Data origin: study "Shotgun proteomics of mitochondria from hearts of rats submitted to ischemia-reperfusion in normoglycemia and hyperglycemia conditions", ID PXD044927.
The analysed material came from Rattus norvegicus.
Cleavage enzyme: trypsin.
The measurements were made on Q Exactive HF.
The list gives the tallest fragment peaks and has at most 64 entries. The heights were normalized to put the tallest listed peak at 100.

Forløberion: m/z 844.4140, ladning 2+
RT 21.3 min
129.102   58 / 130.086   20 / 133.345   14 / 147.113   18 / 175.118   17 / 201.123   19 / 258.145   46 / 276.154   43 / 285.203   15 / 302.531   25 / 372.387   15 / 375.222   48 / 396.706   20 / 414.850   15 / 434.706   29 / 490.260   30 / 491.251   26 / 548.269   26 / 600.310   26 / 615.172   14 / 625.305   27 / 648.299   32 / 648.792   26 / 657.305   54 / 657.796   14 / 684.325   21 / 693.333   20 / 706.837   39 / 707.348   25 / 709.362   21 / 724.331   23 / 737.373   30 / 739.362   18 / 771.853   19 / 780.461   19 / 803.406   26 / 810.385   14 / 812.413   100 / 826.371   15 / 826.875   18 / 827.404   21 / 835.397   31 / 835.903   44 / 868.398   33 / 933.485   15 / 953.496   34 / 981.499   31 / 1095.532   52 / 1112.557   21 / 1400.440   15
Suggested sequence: RKEGEHMINW[Dioxidation]VEK
Confidence: 90%
Other candidates: none close
Mods: dioxidation on W10
Chemical formula: C72H114N22O23S
Calculated monoisotopic mass: 1686.8148 Da
Precursor mass error: -0.8 ppm
Intensity explained: 57%
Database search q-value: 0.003
Order taken from the database: R1-K2, E3-E5
Ion assignments: {"y1-H2O": 129.102, "y1-NH3": 130.086, "y1": 147.113, "y2-H2O": 258.145, "y2": 276.154, "b2": 285.203, "y3": 375.222, "b7++": 434.706, "b8++": 491.251, "b9++": 548.269, "b5": 600.310, "b10-H2O++": 648.299, "b10-NH3++": 648.792, "b10++": 657.305, "b11++": 706.837, "b6": 737.373, "y6-NH3": 803.406, "p-H2O++": 835.397, "p-NH3++": 835.903, "b7": 868.398, "a8": 953.496, "b8": 981.499, "b9": 1095.532}